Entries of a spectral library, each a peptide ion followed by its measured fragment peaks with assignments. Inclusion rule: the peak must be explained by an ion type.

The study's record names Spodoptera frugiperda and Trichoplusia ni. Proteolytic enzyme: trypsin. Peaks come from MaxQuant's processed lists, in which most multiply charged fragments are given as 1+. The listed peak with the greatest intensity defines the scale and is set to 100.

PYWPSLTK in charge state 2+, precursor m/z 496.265
129.102 , 7 (y1-18)
136.076 , 42 (Y immonium)
147.113 , 10 (y1)
159.092 , 23 (W immonium)
233.129 , 100 (a2)
248.160 , 14 (y2)
261.123 , 57 (b2)
280.166 , 10 (internal PSL-18)
298.177 , 9 (internal PSL)
399.224 , 7 (internal PSLT)
448.276 , 10 (y4)
545.330 , 98 (y5)
713.392 , 8 (y6-18)
731.413 , 86 (y6)
894.470 , 37 (y7)
Confidence in the match: confident, 99%

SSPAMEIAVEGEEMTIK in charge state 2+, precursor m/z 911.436
141.103 , 9 (internal PA-28)
147.112 , 9 (y1)
169.098 , 16 (internal PA)
300.141 , 13 (internal PAM)
429.181 , 54 (internal PAME)
585.234 , 11 (b6-18)
603.245 , 13 (b6)
807.395 , 32 (y7)
936.437 , 15 (y8)
1035.503 , 21 (y9)
1106.544 , 100 (y10)
1219.630 , 19 (y11)
1348.663 , 14 (y12)
1479.716 , 12 (y13)
Confidence in the match: confident, 99%

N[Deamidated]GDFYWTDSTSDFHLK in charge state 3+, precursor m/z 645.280
120.081 , 33 (F immonium)
136.076 , 31 (Y immonium)
145.061 , 16 (a2)
147.113 , 13 (y1)
159.092 , 50 (W immonium)
173.056 , 28 (b2)
288.083 , 75 (b3)
322.155 , 24 (internal YW-28)
350.151 , 16 (internal YW)
397.256 , 16 (y3)
407.156 , 21 (a4)
435.152 , 18 (b4)
544.321 , 28 (y4)
659.353 , 13 (y5)
660.305 , 12 (y11-17^2+)
746.383 , 61 (y6)
847.434 , 41 (y7)
934.461 , 56 (y8)
1049.489 , 83 (y9)
1132.529 , 12 (y10-18)
1150.537 , 100 (y10)
Confidence in the match: confident, 98%